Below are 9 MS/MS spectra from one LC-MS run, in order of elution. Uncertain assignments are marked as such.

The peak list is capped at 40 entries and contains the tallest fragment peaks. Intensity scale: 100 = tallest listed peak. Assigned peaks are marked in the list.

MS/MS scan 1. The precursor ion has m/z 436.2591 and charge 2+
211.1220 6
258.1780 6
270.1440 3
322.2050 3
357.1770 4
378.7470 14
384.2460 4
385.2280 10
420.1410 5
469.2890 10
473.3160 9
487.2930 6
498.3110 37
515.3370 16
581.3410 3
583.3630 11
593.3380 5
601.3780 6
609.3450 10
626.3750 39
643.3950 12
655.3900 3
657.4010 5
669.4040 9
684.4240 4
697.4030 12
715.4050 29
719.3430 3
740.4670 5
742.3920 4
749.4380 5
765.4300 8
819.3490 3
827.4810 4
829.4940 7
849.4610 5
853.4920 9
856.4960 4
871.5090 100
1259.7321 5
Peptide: unidentified
Precursor neutral mass: 870.504 Da

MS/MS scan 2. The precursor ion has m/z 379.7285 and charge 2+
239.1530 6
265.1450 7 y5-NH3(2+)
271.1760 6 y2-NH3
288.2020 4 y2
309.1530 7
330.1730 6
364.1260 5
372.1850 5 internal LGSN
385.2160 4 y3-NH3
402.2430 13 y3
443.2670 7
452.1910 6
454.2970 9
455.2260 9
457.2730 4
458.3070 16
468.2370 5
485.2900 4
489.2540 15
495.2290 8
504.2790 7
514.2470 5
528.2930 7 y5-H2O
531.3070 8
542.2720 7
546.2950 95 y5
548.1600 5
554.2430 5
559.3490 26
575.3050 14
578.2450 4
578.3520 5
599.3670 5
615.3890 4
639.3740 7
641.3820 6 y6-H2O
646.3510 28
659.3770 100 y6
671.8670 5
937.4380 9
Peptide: VLGSNLR
Confidence: 70%
Other contenders: n/a
Precursor neutral mass: 757.442 Da

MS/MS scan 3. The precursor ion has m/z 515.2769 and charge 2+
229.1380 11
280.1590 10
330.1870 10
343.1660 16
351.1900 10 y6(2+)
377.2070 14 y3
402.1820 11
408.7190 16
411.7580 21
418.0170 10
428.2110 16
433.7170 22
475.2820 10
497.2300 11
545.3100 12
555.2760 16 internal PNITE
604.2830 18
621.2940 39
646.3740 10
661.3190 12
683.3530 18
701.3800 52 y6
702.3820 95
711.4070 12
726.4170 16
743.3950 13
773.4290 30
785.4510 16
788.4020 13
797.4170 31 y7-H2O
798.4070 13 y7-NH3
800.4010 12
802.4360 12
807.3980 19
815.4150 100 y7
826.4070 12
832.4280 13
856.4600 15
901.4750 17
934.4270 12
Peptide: TINPNITEK
Confidence: 50%
Other contenders: n/a
Precursor neutral mass: 1028.539 Da

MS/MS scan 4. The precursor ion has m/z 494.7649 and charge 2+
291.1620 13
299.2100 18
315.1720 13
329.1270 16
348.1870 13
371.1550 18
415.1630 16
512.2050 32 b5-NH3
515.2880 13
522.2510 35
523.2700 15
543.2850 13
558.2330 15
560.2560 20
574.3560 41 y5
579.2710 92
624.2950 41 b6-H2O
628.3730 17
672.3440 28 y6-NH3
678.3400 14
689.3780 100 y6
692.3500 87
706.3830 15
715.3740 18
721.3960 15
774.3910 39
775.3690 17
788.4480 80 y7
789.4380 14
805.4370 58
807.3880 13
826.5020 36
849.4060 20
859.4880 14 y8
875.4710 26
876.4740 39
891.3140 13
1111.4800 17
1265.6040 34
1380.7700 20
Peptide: EAVDNLVTK
Confidence: 90%
Other contenders: n/a
Formula: C42H73N11O16
Calculated monoisotopic mass: 987.5237 Da
Precursor neutral mass: 987.515 Da

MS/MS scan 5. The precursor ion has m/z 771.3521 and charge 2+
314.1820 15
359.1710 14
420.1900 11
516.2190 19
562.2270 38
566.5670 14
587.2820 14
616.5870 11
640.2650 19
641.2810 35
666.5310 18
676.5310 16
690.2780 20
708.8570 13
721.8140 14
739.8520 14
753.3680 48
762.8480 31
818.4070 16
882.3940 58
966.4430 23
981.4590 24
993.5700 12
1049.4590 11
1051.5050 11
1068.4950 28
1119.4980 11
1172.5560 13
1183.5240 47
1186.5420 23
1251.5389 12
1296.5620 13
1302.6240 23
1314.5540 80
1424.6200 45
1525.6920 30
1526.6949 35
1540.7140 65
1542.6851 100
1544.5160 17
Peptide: none found
Precursor neutral mass: 1540.690 Da

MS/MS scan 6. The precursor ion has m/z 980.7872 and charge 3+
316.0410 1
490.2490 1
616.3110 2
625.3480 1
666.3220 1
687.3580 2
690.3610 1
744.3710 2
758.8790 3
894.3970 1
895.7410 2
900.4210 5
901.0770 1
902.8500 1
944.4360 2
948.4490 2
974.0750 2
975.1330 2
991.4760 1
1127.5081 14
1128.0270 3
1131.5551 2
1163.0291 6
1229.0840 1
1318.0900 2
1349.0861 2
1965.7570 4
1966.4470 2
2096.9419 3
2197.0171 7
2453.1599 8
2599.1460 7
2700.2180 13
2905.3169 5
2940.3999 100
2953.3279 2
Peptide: not identified
Precursor neutral mass: 2939.340 Da

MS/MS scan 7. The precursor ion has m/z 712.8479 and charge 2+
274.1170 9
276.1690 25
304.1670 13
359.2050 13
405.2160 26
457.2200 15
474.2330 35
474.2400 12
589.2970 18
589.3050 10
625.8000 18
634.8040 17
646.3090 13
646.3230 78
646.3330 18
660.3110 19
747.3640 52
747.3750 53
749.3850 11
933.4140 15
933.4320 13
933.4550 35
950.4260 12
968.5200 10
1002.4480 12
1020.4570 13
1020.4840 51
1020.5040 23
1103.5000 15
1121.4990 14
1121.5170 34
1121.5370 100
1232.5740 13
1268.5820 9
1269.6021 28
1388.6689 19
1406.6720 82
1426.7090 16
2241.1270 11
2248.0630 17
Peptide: no confident match
Precursor neutral mass: 1423.681 Da

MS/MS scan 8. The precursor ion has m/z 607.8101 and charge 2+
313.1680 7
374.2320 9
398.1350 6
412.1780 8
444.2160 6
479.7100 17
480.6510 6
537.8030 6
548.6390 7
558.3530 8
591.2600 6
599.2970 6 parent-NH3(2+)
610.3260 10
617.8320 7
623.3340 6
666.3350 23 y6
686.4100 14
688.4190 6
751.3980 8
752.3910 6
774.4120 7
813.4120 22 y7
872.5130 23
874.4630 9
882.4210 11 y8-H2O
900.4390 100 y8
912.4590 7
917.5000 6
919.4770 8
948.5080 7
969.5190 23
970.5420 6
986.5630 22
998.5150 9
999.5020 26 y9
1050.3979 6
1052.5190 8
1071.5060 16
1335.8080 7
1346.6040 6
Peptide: GSAVSFGEYGLK
Confidence: 80%
Other contenders: n/a
Precursor neutral mass: 1213.606 Da

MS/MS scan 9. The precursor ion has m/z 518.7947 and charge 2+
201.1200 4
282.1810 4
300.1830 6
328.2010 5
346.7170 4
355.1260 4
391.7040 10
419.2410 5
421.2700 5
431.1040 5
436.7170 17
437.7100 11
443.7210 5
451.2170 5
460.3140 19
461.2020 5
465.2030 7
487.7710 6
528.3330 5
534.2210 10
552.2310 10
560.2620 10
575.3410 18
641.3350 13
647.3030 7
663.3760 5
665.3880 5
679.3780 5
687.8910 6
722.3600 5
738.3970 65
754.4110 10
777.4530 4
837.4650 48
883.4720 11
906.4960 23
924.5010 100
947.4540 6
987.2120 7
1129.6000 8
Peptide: no reliable match
Precursor neutral mass: 1035.575 Da

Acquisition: Digestion enzyme: trypsin. Mass spectrometer: timsTOF Pro.